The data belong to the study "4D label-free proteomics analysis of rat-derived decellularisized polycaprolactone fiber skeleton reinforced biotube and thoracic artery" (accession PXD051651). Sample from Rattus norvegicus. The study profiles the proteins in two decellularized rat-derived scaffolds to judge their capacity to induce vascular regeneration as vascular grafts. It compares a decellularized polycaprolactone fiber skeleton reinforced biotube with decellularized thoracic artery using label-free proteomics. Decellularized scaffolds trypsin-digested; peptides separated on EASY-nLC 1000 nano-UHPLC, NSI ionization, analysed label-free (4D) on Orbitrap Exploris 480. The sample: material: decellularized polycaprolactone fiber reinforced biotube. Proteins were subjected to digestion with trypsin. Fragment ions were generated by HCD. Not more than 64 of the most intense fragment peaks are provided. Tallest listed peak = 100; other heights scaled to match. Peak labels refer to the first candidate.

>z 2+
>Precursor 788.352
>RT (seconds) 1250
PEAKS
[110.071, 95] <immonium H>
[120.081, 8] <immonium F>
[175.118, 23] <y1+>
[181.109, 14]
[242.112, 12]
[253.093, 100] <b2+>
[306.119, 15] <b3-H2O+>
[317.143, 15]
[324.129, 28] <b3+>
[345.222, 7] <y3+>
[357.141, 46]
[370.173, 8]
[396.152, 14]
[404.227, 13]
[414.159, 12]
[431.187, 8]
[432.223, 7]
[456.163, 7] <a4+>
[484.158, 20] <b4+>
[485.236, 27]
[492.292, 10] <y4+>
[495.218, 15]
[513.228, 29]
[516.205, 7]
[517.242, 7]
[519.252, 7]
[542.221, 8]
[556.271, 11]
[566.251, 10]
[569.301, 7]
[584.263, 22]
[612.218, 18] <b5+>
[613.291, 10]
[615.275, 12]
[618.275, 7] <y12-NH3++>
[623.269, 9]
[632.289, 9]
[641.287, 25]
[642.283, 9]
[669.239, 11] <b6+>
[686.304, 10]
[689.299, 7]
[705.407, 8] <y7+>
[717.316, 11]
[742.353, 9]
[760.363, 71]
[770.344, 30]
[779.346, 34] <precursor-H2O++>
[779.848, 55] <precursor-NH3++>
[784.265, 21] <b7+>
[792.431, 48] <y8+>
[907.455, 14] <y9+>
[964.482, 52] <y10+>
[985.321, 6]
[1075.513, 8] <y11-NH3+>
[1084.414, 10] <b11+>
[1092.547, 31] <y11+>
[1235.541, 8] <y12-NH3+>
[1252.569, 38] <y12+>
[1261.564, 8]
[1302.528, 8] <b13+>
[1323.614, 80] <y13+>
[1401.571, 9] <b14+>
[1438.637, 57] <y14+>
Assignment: HDAC[Carbamidomethyl]QGDSGGVFAVR (confidence 99%)
Modified residues: carbamidomethylation on C4
Precursor neutral mass: 1574.689 Da
Residues the ladder does not order: G9-V11